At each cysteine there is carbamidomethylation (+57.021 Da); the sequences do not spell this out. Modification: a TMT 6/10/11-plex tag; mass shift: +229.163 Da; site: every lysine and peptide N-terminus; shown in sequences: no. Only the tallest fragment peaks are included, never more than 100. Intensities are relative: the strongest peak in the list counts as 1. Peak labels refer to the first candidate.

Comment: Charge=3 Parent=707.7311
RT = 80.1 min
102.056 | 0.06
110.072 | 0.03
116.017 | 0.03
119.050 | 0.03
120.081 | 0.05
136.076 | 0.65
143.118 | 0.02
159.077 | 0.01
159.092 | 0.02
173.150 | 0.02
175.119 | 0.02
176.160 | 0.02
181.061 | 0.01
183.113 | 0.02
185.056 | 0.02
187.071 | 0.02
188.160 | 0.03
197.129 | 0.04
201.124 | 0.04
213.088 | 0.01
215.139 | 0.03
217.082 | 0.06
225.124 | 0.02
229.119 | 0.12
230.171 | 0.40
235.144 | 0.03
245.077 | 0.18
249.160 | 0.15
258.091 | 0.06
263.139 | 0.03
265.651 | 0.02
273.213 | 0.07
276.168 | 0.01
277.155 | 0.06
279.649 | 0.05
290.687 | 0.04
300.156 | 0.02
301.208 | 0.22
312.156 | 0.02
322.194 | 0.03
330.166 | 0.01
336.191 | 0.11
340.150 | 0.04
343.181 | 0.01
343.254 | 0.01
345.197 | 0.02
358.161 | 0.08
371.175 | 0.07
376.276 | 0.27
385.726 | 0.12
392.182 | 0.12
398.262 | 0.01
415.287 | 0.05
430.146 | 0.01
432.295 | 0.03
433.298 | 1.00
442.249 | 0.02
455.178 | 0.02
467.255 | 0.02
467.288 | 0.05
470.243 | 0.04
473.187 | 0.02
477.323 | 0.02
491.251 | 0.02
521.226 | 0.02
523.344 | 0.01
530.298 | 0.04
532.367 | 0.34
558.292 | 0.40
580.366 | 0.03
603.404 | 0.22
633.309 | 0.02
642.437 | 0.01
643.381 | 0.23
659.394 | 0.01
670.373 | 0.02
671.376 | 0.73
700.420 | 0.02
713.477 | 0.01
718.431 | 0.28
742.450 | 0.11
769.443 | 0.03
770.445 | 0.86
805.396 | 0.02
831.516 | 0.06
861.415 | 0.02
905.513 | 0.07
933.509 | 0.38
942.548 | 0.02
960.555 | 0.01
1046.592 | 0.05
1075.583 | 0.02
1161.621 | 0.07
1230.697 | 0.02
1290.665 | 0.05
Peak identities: 433.298 [y2]; 770.445 [b5]; 671.376 [b4]; 136.076 [immonium Y]; 558.292 [b3]; 230.171 [tag ion]; 933.509 [b6]; 532.367 [y3]; 718.431 [y5]; 376.276 [y1]; 643.381 [a4]; 301.208 [b1]; 603.404 [y4]; 245.077 [int DE]; 249.160 [int YI-CO]; 392.182 [int YID]; 229.119 [int ID]; 742.450 [a5]; 358.161 [int IDE]; 1161.621 [b8]; 371.175 [int PCI]; 273.213 [a1]; 905.513 [a6]; 277.155 [int YI]; 258.091 [int PC]; 831.516 [y6]; 217.082 [int DE-CO]; 102.056 [immonium E]; 1290.665 [b9]; 1046.592 [b7]; 415.287 [y2-H2O]; 530.298 [a3]; 470.243 [int PCIV]; 201.124 [int ID-CO]; 340.150 [int IDE-H2O]; 263.139 [int VY]; 235.144 [int VY-CO]; 633.309 [int PCIVY]; 300.156 [int IDA]; 473.187 [int DEID]; 1075.583 [y8]; 521.226 [int YIDE]; 491.251 [int VYID]; 187.071 [int DA]; 700.420 [y5-H2O]; 942.548 [y7-H2O]; 398.262 [b2]; 960.555 [y7]; 159.077 [int DA-CO]
Top candidate: APCIVYIDEIDAVGK (99%)
Calculated mass: 2120.1593 Da
Mass error: +5.7 ppm
Share of listed intensity explained: 87%
Backbone bonds with an ion: 14 of 14
Observed mass: 2120.171 Da
Stretches of unproven order: none

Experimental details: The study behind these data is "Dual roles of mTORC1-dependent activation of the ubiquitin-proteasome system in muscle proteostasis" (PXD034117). Sample: Mus musculus. The sample: material: skeletal muscle. For digestion, trypsin was used. Instrument used: Q Exactive HF.